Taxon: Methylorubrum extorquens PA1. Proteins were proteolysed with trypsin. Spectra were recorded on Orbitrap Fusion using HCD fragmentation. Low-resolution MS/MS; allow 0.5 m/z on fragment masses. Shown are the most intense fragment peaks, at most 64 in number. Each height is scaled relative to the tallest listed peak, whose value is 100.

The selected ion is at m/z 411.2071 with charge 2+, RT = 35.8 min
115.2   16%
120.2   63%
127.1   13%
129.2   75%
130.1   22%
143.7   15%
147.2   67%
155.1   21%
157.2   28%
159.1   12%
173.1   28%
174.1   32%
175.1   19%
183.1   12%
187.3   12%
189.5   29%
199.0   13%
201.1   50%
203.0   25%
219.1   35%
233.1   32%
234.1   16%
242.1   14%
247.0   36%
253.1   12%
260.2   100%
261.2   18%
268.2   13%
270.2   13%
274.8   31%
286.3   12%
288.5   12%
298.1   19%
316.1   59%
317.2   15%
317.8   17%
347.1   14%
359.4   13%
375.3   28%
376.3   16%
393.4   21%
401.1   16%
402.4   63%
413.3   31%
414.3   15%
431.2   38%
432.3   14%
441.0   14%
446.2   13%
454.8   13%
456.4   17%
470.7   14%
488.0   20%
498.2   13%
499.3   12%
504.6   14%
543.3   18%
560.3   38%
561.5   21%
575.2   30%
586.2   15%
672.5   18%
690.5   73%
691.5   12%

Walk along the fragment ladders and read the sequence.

The precursor's neutral mass is 820.400 Da, given m/z 411.2071 and charge 2+.

y series from the C-terminal end, starting value H2O + H+ (19.018):
y1 147.2: +128.2 = K/Q
y2 260.2: +113.0 = L/I
y3 375.3: +115.1 = D
y5 575.2: +199.9 = possibly A + E, or L/I + S, or T + V (order not shown)
y6 690.5: +115.3 = D
Remainder from the last y ion to MH+: 130.9 = M

The steps fix MD<gap 199.9>DL(K/Q), where a mass stands for residues that they leave open. Mass does not tell L from I, so L stands for either.

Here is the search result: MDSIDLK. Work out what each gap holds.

Gap 199.9 -> SI (200.116)
The whole peptide comes to 820.400 Da, against 820.400 measured.

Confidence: almost certain
Peak labels:
- 147.2: y1
- 219.1: a2
- 242.1: y2-H2O
- 247.0: b2
- 260.2: y2
- 316.1: b3-H2O
- 375.3: y3
- 402.4: parent-H2O++
- 575.2: y5
- 690.5: y6
- 691.5: y6 M+1